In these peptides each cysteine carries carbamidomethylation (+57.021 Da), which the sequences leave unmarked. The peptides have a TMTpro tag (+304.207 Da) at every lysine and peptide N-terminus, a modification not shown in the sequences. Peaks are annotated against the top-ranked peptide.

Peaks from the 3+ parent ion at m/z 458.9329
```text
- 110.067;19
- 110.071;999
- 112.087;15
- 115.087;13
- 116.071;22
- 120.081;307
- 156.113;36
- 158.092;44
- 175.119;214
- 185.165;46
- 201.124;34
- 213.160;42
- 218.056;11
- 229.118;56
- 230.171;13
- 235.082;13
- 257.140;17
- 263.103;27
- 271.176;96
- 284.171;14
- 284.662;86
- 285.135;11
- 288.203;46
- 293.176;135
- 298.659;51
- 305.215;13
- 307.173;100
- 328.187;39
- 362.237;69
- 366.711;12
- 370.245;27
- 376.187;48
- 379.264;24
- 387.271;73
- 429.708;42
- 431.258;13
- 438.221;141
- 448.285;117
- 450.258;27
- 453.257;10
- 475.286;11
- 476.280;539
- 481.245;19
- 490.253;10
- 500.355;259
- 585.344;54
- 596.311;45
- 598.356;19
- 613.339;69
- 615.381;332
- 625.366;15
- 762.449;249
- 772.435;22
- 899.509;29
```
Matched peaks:
175.119,y1
288.203,y2
387.271,y3
500.355,y4
615.381,y5
762.449,y6
899.509,y7
450.258,y7^2
362.237,b1
476.280,b2
613.339,b3
307.173,b3^2
438.221,b5^2
158.092,y1-NH3
271.176,y2-NH3
370.245,y3-NH3
598.356,y5-NH3
596.311,b3-NH3
298.659,b3-NH3^2
429.708,b5-NH3^2
448.285,a2
585.344,a3
453.257,p-NH3^3
185.165,int(IV-CO)
201.124,int(DI-CO)
213.160,int(IV)
229.118,int(DI)
257.140,int(HF-CO)
263.103,int(FD)
285.135,int(HF)
328.187,int(DIV)
376.187,int(FDI)
110.071,H immonium
112.087,R-NH3 immonium
120.081,F immonium
305.215,whole tag
Assignment: GNHFDIVIR [firm]
Mods: only the fixed ones; Monoisotopic mass: 1373.7740 Da; Error: +2.1 ppm; Backbone bonds with an ion: 8 of 8; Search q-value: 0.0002; Organism: Homo sapiens; Observed mass: 1373.777 Da; Residues the ladder does not order: none

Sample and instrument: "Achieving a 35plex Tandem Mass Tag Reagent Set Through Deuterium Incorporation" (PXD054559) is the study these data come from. Sample from Homo sapiens. Sample conditions: material: cells. Proteins were subjected to digestion with trypsin. Precursors were fragmented using HCD.